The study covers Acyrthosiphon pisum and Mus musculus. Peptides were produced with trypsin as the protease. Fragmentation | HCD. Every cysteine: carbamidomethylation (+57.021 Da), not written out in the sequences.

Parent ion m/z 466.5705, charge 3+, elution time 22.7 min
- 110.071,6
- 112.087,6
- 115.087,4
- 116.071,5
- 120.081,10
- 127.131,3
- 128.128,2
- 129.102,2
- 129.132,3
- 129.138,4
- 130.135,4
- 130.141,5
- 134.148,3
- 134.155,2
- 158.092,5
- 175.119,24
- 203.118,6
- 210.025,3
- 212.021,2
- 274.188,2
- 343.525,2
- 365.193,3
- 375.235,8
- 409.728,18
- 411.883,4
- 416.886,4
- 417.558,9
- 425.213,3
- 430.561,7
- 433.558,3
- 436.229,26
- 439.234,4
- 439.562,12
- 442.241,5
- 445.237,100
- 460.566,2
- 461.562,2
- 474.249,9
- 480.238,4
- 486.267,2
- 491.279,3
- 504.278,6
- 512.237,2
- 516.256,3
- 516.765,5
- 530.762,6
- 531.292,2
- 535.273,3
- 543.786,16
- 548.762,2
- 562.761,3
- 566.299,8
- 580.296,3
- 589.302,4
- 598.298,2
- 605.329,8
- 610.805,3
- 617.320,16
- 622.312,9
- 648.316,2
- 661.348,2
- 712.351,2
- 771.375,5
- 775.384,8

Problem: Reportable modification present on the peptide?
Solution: Yes, it carries oxidation on M1.

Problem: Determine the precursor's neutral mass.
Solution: In daltons, 1396.690, from (m/z − 1.00728) × 3.

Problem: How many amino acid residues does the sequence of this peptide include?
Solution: 11 residues long.

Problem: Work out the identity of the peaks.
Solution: [(112.087, "Imm-R-NH3"), (120.081, "Imm-F"), (158.092, "y(1)-NH3+"), (175.119, "y(1)+"), (274.188, "y(2)+"), (375.235, "y(3)+"), (409.728, "y(7)++"), (417.558, "y(10)+++"), (445.237, "precursor-CH4SO+++"), (460.566, "precursor-H2O+++"), (474.249, "y(8)++"), (486.267, "y(4)-H2O+"), (504.278, "y(4)+"), (512.237, "b(8)++"), (516.256, "b(4)-CH4SO+"), (543.786, "y(9)-NH3++"), (562.761, "b(9)++"), (605.329, "y(5)+"), (617.320, "y(10)-NH3++")]

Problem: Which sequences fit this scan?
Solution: {"M[Oxidation]FREGRTETVR": 0.99}